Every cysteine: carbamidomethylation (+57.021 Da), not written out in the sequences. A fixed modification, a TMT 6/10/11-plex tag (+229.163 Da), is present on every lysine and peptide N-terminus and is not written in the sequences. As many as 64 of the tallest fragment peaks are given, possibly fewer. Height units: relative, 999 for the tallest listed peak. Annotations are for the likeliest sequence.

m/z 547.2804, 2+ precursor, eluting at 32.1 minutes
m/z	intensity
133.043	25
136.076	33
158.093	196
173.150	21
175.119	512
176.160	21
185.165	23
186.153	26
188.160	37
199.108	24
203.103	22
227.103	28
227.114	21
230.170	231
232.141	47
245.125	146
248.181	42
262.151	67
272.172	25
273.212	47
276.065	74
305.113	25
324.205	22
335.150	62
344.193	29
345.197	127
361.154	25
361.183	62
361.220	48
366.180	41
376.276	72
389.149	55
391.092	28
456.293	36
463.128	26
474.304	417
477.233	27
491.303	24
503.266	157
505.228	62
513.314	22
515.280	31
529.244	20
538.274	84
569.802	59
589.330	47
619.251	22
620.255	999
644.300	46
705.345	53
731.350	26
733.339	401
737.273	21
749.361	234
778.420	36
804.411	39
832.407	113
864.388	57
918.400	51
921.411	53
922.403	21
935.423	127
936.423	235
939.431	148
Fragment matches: y(1)+ = 175.119, y(2)+ = 262.151, y(3)+ = 361.220, y(4)+ = 474.304, y(5)+ = 589.330, y(6)+ = 749.361, b(1)+ = 345.197, b(2)+ = 505.228, b(3)+ = 620.255, b(4)+ = 733.339, b(5)+ = 832.407, y(1)-NH3+ = 158.093, y(2)-NH3+ = 245.125, y(3)-NH3+ = 344.193, y(4)-H2O+ = 456.293, y(6)-H2O+ = 731.350, y(6)-H2O++ = 366.180, a(2)+ = 477.233, a(4)+ = 705.345, a(5)+ = 804.411, parent-H2O++ = 538.274, internal-CD = 276.065, internal-CDI = 389.149, immonium C(cam) = 133.043, intact tag = 230.170
Putative peptide: DCDIVSR (confidence 99%)
PTMs: only the fixed ones; Chemical formula: C41[13C]4H77N12[15N]O16S; Theoretical neutral mass: 1092.5436 Da; Error: +2.4 ppm; Matched intensity: 69%; Bond coverage: 6 of 6; Source protein: CLIP-associating protein 1 (Clasp1, Q80TV8); Species: Mus musculus; Precursor neutral mass: 1092.546 Da; Residues whose order the peaks leave open: none

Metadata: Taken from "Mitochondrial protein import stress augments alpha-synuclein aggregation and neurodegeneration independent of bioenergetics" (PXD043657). Taxonomy: Mus musculus. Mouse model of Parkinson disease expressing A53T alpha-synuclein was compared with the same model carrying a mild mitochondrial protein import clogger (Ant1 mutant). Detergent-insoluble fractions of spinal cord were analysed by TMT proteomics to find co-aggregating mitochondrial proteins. Experimental condition: material: spinal cord, Triton X-100 insoluble fraction; extract: 0.5% Triton X-100 insoluble fraction. Proteolysis: trypsin. The spectra were recorded on Orbitrap Fusion Lumos.